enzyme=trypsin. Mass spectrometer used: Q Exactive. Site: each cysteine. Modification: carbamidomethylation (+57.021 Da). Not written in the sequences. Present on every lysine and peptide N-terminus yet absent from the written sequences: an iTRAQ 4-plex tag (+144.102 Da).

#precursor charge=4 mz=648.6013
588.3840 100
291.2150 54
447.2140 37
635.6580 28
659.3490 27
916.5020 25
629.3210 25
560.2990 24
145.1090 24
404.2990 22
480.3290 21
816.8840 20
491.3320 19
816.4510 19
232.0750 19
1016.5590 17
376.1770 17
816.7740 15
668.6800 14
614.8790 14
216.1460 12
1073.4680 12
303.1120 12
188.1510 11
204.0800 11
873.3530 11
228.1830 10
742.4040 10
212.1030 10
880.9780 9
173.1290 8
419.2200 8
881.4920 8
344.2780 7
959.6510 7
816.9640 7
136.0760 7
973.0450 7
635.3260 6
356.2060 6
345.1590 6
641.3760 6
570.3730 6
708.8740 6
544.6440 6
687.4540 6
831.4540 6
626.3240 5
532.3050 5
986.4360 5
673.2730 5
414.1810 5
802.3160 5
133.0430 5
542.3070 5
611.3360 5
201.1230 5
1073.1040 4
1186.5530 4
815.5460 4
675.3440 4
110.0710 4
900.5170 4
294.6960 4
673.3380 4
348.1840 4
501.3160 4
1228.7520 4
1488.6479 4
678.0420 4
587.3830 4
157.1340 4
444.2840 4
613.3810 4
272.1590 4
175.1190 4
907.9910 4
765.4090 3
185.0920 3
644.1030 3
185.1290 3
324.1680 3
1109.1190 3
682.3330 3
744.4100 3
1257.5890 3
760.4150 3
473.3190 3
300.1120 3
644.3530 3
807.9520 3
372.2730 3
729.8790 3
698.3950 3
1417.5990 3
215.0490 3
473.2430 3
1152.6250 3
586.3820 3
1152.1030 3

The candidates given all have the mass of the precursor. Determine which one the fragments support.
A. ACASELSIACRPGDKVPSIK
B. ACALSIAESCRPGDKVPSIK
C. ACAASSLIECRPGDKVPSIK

Answer: B

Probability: 90%
Peak labels: 133.0430 immonium C(cam) | 145.1090 tag ion | 157.1340 internal-AL-CO | 173.1290 internal-LS-CO | 185.0920 internal-PS | 185.1290 internal-AL | 188.1510 a1 | 201.1230 internal-LS | 204.0800 internal-CA-CO | 216.1460 b1 | 232.0750 internal-CA | 272.1590 internal-ALS | 291.2150 y1 | 294.6960 y4++ | 344.2780 internal-KV-CO | 345.1590 internal-CAL | 348.1840 a2 | 372.2730 internal-KV | 376.1770 b2 | 404.2990 y2 | 419.2200 a3 | 447.2140 b3 | 473.3190 y3-H2O | 480.3290 y6++ | 491.3320 y3 | 532.3050 a4 | 542.3070 internal-PGDK | 544.6440 y12+++ | 560.2990 b4 | 570.3730 y4-H2O | 588.3840 y4 | 611.3360 y14+++ | 614.8790 y9++ | 629.3210 b5-H2O | 635.6580 b15+++ | 641.3760 internal-PGDKV | 644.1030 prec-H2O++++ | 644.3530 prec-NH3++++ | 668.6800 b16+++ | 678.0420 y16+++ | 682.3330 b11++ | 687.4540 y5 | 742.4040 b6-H2O | 760.4150 b6 | 807.9520 y12-NH3++ | 816.8840 b14++ | 831.4540 b7 | 880.9780 y13++ | 907.9910 y14-NH3++ | 916.5020 y14++ | 959.6510 y6 | 973.0450 y15++ | 1016.5590 y16++ | 1073.1040 y17++ | 1228.7520 y9